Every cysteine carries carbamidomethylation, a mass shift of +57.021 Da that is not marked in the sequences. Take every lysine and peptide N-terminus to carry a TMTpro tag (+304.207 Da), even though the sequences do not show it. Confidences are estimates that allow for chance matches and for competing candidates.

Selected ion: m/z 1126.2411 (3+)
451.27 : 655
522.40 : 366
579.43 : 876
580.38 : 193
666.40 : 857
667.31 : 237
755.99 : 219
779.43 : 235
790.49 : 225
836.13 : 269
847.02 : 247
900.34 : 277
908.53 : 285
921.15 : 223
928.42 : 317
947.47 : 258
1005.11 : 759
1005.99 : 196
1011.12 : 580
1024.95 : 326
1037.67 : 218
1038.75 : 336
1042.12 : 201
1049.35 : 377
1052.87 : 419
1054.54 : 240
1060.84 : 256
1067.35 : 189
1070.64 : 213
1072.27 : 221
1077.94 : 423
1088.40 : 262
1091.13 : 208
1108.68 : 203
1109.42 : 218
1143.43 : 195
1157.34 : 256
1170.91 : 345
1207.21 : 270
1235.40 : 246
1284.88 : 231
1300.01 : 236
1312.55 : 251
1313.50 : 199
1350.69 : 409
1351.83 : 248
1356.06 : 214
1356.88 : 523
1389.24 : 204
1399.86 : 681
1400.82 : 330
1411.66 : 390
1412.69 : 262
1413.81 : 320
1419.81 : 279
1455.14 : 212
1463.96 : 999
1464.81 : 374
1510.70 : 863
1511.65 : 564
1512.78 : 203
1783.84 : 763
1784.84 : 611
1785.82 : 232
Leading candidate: WVSDDFEEVVCIGSVAELEELSGAK
How sure: 0.99
Modified residues: only the fixed ones
Calculated mass: 3375.7041 Da
Error: -0.8 ppm
Share of listed intensity explained: 58%
Backbone bonds with an ion: 15 of 24
Source protein: Isoleucine--tRNA ligase, cytoplasmic (IARS1, P41252)
Residues: 470-494
Organism: Homo sapiens
Neutral mass: 3375.701 Da
Cleavage: one end was not made by the enzyme
Order not fixed by the main ion series: W1-F6, C11-I12, S14-V15, E17-L18
Assignments: 451.27 -> y1, 522.40 -> y2, 579.43 -> y3, 580.38 -> y3 M+1, 666.40 -> y4, 667.31 -> y4 M+1, 755.99 -> b10++, 779.43 -> y5, 908.53 -> y6, 921.15 -> b13++, 1005.11 -> b15-H2O++, 1037.67 -> y7, 1049.35 -> b16++, 1054.54 -> b6, 1170.91 -> b18++, 1235.40 -> b19++ or y20++, 1300.01 -> b20++, 1312.55 -> b8, 1313.50 -> b8 M+1, 1350.69 -> y10, 1351.83 -> y10 M+1, 1356.06 -> b21++, 1399.86 -> b22++, 1411.66 -> b9, 1412.69 -> b9 M+1, 1463.96 -> b24++, 1510.70 -> b10, 1511.65 -> b10 M+1, 1783.84 -> b12, 1784.84 -> b12 M+1

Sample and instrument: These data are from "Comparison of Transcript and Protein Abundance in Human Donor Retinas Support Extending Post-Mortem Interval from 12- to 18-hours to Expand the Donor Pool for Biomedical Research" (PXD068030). The sample was sourced from Homo sapiens. Retina punches were lysed in SDS/TEAB by bead beating and sonication, then S-Trap trypsin digested and TMTpro 16-plex labelled. The mixture was split into 20 online high-pH fractions, then run on low-pH 140-min RP LC on an Orbitrap Eclipse with SPS-MS3. Sample conditions: material: retina (macular punch inferior to fovea); mixed in multiplex: post-mortem interval 12 h and 18 h, 7 donors; fraction: high pH fraction 25% acetonitrile. The sample was digested using trypsin. The measurements used Orbitrap Eclipse as the mass spectrometer and CID for fragmentation. Low-resolution MS/MS; allow 0.5 m/z on fragment masses.